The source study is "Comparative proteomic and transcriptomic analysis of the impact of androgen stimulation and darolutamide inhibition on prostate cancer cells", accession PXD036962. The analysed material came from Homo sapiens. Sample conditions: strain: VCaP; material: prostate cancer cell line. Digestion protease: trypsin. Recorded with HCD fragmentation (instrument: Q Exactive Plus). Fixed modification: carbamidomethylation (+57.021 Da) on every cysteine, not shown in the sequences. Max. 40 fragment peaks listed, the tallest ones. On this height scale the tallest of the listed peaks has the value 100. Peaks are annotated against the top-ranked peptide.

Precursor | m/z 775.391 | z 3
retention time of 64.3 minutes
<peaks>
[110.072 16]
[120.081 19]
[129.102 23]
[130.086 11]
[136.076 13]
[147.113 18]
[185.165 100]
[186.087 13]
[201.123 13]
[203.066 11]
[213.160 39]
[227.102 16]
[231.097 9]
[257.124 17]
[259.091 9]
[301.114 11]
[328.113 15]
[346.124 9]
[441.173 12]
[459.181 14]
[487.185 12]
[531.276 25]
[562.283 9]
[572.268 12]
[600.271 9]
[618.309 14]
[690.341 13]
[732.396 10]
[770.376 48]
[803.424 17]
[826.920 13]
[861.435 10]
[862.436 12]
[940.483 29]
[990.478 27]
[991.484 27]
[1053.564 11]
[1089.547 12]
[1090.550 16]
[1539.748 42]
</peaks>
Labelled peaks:
y1 +K	147.113
y5	562.283
y6 +Q	690.341
y7 +L	803.424
y8 +H	940.483
y9 +I	1053.564
y13	1539.748
y13++	770.376
y14++ +L	826.920
y15++ +A	862.436
b2 +LV	213.160
y1-H2O	129.102
y1-NH3	130.086
a2	185.165
int. GQ	186.087
int. SD	203.066
int. PE	227.102
int. GQA	257.124
int. DGQ	301.114
int. PEME	487.185
int. PEMEI	600.271
immonium H	110.072
Assignment: LVSDGQALPEMEIHLQTNAEK with an M+1 precursor (moderate); alternatively LVSDGQ[Deamidated]ALPEMEIHLQTNAEK (very weak)
Either deamidation, or the instrument picked a heavier isotope.
Organism: Homo sapiens | Observed mass: 2323.151 Da (M+1 peak)